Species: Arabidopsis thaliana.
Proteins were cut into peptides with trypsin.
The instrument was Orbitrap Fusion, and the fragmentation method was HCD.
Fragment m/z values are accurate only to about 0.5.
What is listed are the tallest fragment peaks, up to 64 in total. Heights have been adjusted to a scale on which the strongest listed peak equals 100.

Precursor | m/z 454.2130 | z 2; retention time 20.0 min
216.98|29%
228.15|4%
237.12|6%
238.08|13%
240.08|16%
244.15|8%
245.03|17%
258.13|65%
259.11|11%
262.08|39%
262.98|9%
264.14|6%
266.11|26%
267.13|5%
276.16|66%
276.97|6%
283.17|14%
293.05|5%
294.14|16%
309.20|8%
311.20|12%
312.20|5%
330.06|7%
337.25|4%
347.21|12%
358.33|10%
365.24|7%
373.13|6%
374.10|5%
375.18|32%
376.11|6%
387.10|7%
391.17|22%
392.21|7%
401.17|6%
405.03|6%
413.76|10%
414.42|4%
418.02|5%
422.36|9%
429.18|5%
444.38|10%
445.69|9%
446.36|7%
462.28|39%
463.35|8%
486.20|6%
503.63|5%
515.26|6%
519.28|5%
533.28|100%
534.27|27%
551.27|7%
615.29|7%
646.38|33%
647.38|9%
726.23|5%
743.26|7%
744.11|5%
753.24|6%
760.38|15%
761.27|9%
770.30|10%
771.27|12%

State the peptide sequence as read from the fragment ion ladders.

Precursor (2+) at m/z 454.2130: neutral mass 906.411 Da.

The y ions, taken from the C-terminus, build up from water plus a proton (19.018):
y2 276.16: +257.14 = a gap that may be A + W, or E + K/Q, or R + T (this step gives no order)
y3 391.17: +115.01 = D
y4 462.28: +71.11 = A
y5 533.28: +71.00 = A
y6 646.38: +113.10 = L/I
y7 760.38: +114.00 = N
What is left from the last y ion to MH+: 147.04 = tentatively F, or M(+15.99)

b series from the N-terminal end, starting value H+ (1.007):
b2 262.08: +261.07 = a gap that may be F + N, or M(+15.99) + N (this step gives no order)
b3 375.18: +113.10 = L/I
b4 446.36: +71.18 = A

Putting the steps together: <147.04>NLAAD<257.14>. This is not a full sequence. Each L may be isoleucine.

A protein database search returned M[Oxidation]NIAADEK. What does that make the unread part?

The gap of 147.04 is M[Oxidation], calculated 147.035.
The gap of 257.14 is EK, calculated 257.138.
The whole peptide comes to 906.412 Da, against 906.411 measured.

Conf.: 99%
Interpreted peaks: b2-H2O (244.15), b2-NH3 (245.03), y2-H2O or y5-H2O++ (258.13), b2 (262.08), y2 (276.16), a3 (347.21), y3-H2O (373.13), b3 (375.18), b3 M+1 (376.11), y3 (391.17), y3 M+1 (392.21), b4-NH3 (429.18), b4 (446.36), y4 (462.28), y4 M+1 (463.35), y5-H2O (515.26), y5 (533.28), y5 M+1 (534.27), b6-NH3 (615.29), y6 (646.38), y6 M+1 (647.38), b7-H2O (743.26), y7 (760.38)